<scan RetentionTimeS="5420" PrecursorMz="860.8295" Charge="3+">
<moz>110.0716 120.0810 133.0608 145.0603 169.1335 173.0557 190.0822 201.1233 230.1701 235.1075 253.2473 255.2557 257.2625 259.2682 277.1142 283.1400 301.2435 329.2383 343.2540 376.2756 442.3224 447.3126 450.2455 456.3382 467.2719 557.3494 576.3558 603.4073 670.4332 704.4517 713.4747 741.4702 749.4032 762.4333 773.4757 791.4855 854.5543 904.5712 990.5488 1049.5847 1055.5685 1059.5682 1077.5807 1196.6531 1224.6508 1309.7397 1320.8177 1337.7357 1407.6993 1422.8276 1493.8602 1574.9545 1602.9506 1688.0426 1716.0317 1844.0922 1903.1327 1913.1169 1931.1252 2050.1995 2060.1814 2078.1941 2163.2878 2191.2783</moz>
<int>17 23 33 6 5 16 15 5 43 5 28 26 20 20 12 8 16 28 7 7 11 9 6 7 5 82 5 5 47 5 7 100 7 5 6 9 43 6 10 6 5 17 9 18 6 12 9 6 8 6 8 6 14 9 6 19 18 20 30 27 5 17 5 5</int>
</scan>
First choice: [+229.1629]-VLDLAIPVNRPGQLQSFLLSGN
Match confidence: possible
Also possible: [+229.1629]-VLDLAIPVNRPGQIQSFLLSGN - possible
The sequence fits with Ile and with Leu.
Labelled peaks (top candidate):
  120.0810 F immonium
  133.0608 y1
  145.0603 internal-SG
  173.0557 y2-17
  190.0822 y2
  201.1233 internal-LS
  230.1701 cleaved tag
  235.1075 internal-SF
  277.1142 y3
  283.1400 internal-PGQ
  301.2435 a1
  329.2383 b1
  442.3224 b2
  467.2719 internal-PVNR
  557.3494 b3
  670.4332 b4
  713.4747 a5
  741.4702 b5
  854.5543 b6
  1320.8177 b10
  1574.9545 a13
  1602.9506 b13
  1688.0426 a14
  1716.0317 b14
  1844.0922 b15
  1903.1327 a16
  1913.1169 b16-18
  1931.1252 b16
  2050.1995 a17
  2060.1814 b17-18
  2078.1941 b17
  2163.2878 a18
  2191.2783 b18

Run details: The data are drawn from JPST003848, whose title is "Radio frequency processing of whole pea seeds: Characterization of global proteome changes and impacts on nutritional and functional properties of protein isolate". The sample was sourced from Lathyrus oleraceus subsp. oleraceus. Sample conditions: material: seed protein isolate. Cleaved with trypsin. The instrument was Q Exactive.